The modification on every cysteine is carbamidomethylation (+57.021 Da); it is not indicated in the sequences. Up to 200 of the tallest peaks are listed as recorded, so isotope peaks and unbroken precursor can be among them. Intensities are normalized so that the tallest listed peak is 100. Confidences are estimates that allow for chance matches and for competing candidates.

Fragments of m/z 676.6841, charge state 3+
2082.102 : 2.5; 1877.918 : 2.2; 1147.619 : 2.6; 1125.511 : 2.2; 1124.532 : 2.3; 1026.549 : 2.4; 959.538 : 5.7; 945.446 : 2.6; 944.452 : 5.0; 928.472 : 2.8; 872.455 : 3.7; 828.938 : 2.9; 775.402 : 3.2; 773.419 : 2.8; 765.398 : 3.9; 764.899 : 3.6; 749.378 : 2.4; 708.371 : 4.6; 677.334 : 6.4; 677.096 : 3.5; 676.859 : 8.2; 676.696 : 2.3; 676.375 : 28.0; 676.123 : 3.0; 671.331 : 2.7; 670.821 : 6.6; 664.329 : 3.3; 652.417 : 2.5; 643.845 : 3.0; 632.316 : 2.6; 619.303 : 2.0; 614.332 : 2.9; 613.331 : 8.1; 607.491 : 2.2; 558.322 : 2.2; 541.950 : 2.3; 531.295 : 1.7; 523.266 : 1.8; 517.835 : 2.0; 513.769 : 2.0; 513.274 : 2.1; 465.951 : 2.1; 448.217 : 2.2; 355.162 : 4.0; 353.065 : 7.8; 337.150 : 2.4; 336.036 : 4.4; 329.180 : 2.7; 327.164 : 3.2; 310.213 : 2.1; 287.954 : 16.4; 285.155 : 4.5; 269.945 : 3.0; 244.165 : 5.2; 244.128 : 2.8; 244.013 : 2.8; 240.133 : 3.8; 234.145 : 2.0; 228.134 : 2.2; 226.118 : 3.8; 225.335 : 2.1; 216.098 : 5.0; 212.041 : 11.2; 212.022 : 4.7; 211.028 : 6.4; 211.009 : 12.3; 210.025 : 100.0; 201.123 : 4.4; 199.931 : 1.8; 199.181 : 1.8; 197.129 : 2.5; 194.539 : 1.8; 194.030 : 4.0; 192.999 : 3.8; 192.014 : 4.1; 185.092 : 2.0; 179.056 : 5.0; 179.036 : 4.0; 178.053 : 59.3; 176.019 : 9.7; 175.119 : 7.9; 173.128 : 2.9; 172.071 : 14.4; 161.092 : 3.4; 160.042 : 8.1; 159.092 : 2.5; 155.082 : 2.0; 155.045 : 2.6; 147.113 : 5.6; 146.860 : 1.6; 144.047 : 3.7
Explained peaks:
* 155.045 = b2-NH3
* 161.092 = y2
* 172.071 = b2
* 244.165 = y5(2+)
* 285.155 = b3
* 355.162 = b4-NH3
* 613.331 = b6
* 614.332 = b6+i
* 643.845 = y14(2+)
* 708.371 = y15(2+)
* 764.899 = y16(2+)
* 765.398 = y16(2+)+i
* 828.938 = y17(2+)
* 872.455 = y18(2+)
Peptide: GNLSQLEGGGENAAKDKVVAA [strong, 90%]
Modified residues: none
Elemental formula: C84H142N26O32
Intensity explained: 12%
Bond coverage: 8 of 20
Measured neutral mass: 2027.030 Da

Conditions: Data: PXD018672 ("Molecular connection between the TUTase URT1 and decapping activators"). The biological source of the sample is Arabidopsis thaliana. Digestion was done with trypsin.